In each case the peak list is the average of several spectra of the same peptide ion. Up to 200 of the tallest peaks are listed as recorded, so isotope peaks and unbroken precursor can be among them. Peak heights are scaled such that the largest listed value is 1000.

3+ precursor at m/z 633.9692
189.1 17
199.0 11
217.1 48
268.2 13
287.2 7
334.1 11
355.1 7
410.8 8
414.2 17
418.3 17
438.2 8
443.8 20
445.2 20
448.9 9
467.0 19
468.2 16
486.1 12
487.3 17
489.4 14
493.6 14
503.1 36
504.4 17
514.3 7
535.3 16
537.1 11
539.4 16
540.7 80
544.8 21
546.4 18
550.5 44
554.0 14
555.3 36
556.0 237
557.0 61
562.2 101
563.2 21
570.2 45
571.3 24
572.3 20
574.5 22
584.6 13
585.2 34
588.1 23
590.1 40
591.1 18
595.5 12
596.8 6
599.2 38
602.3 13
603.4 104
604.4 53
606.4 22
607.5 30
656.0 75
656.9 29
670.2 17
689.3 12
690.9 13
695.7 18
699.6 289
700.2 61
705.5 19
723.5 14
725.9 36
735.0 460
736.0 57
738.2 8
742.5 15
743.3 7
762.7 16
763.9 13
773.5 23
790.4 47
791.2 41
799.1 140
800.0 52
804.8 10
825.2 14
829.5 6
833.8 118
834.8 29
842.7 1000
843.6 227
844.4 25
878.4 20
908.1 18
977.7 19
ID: SESQASGIYSQAEAESKK
Match probability: 99%
Runners-up: nothing close
Modifications: none | Formula: C78H126N22O33 | Theoretical neutral mass: 1898.8858 Da | Intensity explained: 57% | Bond coverage: 6 of 17
Ion assignments: 562.2: y5, 656.0: y12++, 699.6: y13++ +S, 735.0: y14++ +A, 799.1: y15++ +Q, 842.7: y16++ +S, 217.1: b2 +SE, 503.1: b5 +SQA, 590.1: b6 +S, 556.0: y16-H2O+++, 833.8: y16-NH3++ or y16-H2O++, 563.2: y5 isotope, 591.1: b6 isotope

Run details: Organism of origin: Schizosaccharomyces pombe. Fragmentation by CID. Expect fragment mass errors of up to 0.5 m/z.